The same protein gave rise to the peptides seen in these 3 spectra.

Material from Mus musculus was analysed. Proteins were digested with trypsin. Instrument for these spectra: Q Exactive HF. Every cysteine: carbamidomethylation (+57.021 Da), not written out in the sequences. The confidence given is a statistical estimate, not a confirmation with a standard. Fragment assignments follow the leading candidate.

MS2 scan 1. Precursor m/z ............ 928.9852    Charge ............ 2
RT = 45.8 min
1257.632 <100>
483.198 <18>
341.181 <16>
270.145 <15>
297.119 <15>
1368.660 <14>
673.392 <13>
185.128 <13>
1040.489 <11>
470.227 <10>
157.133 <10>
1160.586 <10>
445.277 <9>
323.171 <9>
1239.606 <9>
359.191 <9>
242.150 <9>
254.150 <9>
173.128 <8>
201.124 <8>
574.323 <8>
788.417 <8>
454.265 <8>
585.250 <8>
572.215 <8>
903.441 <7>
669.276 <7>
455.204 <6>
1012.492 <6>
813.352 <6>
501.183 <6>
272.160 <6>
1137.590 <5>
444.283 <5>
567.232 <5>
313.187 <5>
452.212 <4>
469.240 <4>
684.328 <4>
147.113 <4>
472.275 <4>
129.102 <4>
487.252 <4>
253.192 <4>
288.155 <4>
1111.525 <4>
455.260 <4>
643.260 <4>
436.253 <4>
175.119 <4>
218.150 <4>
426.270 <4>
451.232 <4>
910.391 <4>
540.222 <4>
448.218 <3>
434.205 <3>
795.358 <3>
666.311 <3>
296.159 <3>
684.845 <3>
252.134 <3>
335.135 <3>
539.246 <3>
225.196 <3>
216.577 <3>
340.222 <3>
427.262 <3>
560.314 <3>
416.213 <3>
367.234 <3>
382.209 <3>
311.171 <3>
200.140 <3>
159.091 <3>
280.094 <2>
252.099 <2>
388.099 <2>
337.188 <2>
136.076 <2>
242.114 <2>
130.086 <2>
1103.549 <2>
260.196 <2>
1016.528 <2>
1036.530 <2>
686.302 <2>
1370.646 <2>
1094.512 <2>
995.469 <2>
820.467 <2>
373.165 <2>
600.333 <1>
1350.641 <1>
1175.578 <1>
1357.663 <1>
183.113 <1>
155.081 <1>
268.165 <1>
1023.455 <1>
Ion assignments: y1-H2O = 129.10, y1-NH3 = 130.09, y1 = 147.11, internal PG = 155.08, a2 = 157.13, b2 = 185.13, y2-H2O = 200.14, y2-NH3 = 201.12, y2 = 218.15, internal PGS = 242.11, internal LQ = 242.15, b3-H2O = 254.15, internal LSS-H2O = 270.15, b3 = 272.16, internal LSS = 288.16, b4-H2O = 341.18, b4 = 359.19, internal SSLQ = 416.21, a5 = 444.28, y4 = 445.28, b5-H2O = 454.27, internal PGSLD = 470.23, b5 = 472.28, y5 = 574.32, internal PGSLDD = 585.25, b6 = 600.33, y6 = 673.39, y13-NH3 2+ = 684.85, y7 = 788.42, y8 = 903.44, y9 = 1016.53, y10 = 1103.55, y11 = 1160.59, y12-H2O = 1239.61, y12 = 1257.63, y13-NH3 = 1368.66
Candidates, best first:
#1 ALSSLQPGSLDDVENLAK - secure, 99%

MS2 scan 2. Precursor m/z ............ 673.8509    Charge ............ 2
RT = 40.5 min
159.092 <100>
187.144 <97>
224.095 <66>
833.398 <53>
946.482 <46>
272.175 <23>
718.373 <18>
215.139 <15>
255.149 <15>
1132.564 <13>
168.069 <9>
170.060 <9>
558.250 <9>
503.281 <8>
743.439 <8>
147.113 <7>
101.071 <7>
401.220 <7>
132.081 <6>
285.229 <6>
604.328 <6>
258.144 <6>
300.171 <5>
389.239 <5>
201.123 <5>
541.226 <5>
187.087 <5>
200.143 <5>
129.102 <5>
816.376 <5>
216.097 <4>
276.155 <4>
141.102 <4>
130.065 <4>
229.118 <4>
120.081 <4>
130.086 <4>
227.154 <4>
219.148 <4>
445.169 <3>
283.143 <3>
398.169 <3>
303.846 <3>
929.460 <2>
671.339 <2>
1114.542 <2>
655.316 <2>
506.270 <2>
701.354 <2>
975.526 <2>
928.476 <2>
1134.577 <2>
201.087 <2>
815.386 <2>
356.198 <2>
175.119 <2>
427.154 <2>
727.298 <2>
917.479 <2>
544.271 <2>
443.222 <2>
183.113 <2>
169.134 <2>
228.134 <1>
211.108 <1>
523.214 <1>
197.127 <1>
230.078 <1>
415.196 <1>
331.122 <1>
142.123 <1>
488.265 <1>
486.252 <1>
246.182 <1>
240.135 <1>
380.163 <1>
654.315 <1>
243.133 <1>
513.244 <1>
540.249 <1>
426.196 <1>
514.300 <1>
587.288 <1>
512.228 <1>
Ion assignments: y1-H2O = 129.10, y1-NH3 = 130.09, y1 = 147.11, Imm-W = 159.09, a2 = 187.14, b2-H2O = 197.13, internal LD-CO = 201.12, b2 = 215.14, internal NT = 216.10, internal NL = 228.13, internal LD = 229.12, internal DN = 230.08, internal LE = 243.13, y2-H2O = 258.14, internal LW-CO = 272.18, y2 = 276.16, internal LW = 300.17, internal DNT = 331.12, y3 = 389.24, b3 = 401.22, internal WLD = 415.20, internal NTNL = 443.22, internal DNTN = 445.17, y4-NH3 = 486.25, y4 = 503.28, b4 = 514.30, y5 = 604.33, y6 = 718.37, y7-H2O = 815.39, y7-NH3 = 816.38, y7 = 833.40, y8-H2O = 928.48, y8-NH3 = 929.46, y8 = 946.48, y9-H2O = 1114.54, y9 = 1132.56
Candidates, best first:
#1 TLWLDNTNLEK - secure, 99%

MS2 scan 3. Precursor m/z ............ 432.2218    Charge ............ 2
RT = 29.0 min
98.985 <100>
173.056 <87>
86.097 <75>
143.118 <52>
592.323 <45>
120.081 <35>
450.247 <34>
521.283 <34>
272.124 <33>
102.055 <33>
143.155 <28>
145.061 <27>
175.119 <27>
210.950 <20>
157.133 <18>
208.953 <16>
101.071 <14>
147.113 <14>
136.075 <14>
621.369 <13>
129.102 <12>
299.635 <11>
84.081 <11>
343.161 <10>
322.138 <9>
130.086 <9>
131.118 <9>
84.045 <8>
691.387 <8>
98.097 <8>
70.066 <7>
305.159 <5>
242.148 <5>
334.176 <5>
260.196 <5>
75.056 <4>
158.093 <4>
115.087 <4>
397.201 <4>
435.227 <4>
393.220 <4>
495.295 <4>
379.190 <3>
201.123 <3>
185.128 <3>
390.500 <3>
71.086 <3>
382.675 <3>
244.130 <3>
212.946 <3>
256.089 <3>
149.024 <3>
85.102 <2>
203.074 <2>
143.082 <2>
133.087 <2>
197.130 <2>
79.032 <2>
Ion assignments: Imm-E-H2O = 84.05, Imm-E = 102.06, Imm-F = 120.08, a1 = 145.06, y1-NH3 = 158.09, b1 = 173.06, y1 = 175.12, internal VAA = 242.15, a2 = 244.13, b2 = 272.12, y2-NH3 = 305.16, b3 = 343.16, y3 = 393.22, y4 = 450.25, y5 = 521.28, y6 = 592.32, y7 = 691.39
Candidates, best first:
#1 (+43.01)-EVAAGAFR - probable, 90%

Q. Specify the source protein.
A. Chondroadherin (Chad, O55226).

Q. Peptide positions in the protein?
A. EVAAGAFR (88-95), ALSSLQPGSLDDVENLAK (181-198), TLWLDNTNLEK (247-257).

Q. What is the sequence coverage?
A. They cover 10% of the protein, 37 of its 358 residues.